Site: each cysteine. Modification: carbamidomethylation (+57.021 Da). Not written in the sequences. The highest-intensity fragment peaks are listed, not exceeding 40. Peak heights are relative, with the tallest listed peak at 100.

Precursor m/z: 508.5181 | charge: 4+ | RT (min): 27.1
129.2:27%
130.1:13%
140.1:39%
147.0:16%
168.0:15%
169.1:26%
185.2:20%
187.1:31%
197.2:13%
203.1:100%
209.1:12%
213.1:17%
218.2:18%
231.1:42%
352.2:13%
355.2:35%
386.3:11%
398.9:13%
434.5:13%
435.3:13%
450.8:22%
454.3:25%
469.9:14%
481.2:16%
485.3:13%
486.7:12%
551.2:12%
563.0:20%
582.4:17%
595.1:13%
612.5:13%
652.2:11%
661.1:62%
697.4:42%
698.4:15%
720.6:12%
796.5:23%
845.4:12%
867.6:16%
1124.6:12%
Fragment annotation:
- y1 +K, 147.0
- y2 +A, 218.2
- y3 +H, 355.2
- y4 +V, 454.3
- y5 +K, 582.4
- y6 +D, 697.4
- y7 +V, 796.5
- y7^2, 398.9
- y8 +A, 867.6
- y8^2, 434.5
- y9^2 +A, 469.9
- y11 +GE, 1124.6
- y11^2, 563.0
- y12^2 +V, 612.5
- y13^2 +P, 661.1
- y14^3 +H, 486.7
- b2 +TE, 231.1
- y1-H2O, 129.2
- y14-H2O^2, 720.6
- b2-H2O, 213.1
- a2, 203.1
- y6+i, 698.4
Suggested sequence: TEETLHPVGEAAVDKVHAK, secure, 99%
Modifications: none
Formula: C88H143N25O30
Monoisotopic mass: 2030.0433 Da
Explained intensity: 65%
Backbone bonds with an ion: 14 of 18
Species: Mycolicibacterium smegmatis
Precursor neutral mass: 2030.043 Da
Residues the ladder does not order: T1-E2, E3-L5, G9-E10

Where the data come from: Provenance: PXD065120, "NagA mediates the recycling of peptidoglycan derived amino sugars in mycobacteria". The origin of the sample is Mycolicibacterium smegmatis. Sample conditions: material: whole cells; medium: Middlebrook 7H9; time: mid-exponential phase (OD600 0.8); genotype: nagA deletion mutant. Proteins were subjected to digestion with trypsin. Instrument used: Orbitrap Fusion. Fragments were measured at unit resolution, so match them within 0.5 m/z.